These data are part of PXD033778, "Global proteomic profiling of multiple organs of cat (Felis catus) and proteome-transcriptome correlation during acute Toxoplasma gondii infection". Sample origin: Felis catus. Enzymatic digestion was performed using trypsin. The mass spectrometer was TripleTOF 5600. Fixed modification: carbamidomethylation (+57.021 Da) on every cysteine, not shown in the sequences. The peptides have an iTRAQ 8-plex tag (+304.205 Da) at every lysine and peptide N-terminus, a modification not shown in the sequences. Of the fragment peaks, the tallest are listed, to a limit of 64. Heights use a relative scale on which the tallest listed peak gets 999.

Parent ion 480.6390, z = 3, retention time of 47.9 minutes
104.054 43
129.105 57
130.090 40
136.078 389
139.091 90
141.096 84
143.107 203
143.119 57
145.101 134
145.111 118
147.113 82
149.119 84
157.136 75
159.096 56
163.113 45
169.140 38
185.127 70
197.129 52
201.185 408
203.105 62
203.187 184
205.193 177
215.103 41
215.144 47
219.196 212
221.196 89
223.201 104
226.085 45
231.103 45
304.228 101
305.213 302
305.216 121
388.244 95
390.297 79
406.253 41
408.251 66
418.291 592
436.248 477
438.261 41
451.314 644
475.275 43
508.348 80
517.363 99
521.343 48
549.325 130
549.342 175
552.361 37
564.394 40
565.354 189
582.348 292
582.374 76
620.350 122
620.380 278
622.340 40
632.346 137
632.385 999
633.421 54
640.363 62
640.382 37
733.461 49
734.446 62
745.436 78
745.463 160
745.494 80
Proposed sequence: IVDLIMK
Estimated probability: 99%
Modified residues: only the fixed ones
Elemental formula: C52[13C]14H118N14[15N]2O16S
Theoretical neutral mass: 1438.9043 Da
Mass error: -6.3 ppm
Share of listed intensity explained: 32%
Bond coverage: 6 of 6
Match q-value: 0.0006
Peak assignments: 451.314 y1 +K | 582.348 y2 +M | 418.291 b1 +I | 517.363 b2 +V | 632.385 b3 +D | 745.463 b4 +L | 390.297 a1 | 104.054 Imm-M